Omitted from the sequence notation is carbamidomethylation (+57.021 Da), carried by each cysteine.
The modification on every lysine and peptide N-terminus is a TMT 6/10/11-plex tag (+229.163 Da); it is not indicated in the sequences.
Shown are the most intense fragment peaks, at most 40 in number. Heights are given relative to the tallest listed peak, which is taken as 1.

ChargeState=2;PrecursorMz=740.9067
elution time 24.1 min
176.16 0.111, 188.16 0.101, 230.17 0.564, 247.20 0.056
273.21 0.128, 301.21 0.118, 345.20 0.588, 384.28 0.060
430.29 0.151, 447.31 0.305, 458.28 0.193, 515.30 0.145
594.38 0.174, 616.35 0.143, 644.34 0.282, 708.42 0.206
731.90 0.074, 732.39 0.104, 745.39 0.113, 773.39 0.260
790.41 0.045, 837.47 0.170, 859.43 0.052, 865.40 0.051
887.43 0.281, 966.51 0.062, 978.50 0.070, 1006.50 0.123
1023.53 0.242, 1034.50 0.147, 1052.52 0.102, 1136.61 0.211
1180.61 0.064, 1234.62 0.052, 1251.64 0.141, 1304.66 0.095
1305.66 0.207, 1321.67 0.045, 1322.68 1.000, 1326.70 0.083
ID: DLGEENFKA (confidence 99%)
Formula: C60[13C]8H107N13[15N]2O21 | Theoretical neutral mass: 1479.7975 Da | Precursor error: +0.9 ppm | Share of listed intensity explained: 64% | Bonds covered: 7 of 8 | Taxon: Homo sapiens | Peptide ends: one end was not made by the enzyme | Order not shown by the fragments: K8-A9
Marked peaks:
- 230.17: tag ion
- 345.20: b1
- 430.29: a2
- 447.31: y2
- 458.28: b2
- 515.30: b3
- 594.38: y3
- 616.35: a4
- 644.34: b4
- 708.42: y4
- 731.90: p-H2O++
- 732.39: p-NH3++
- 745.39: a5
- 773.39: b5
- 837.47: y5
- 859.43: a6
- 887.43: b6
- 966.51: y6
- 1006.50: y7-NH3
- 1023.53: y7
- 1034.50: b7
- 1136.61: y8

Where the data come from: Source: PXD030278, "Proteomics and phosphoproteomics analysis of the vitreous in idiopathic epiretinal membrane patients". Sample from Homo sapiens. Experimental condition: material: vitreous humor. The protease here was trypsin. Spectra from Orbitrap Exploris 480, fragmentation method HCD.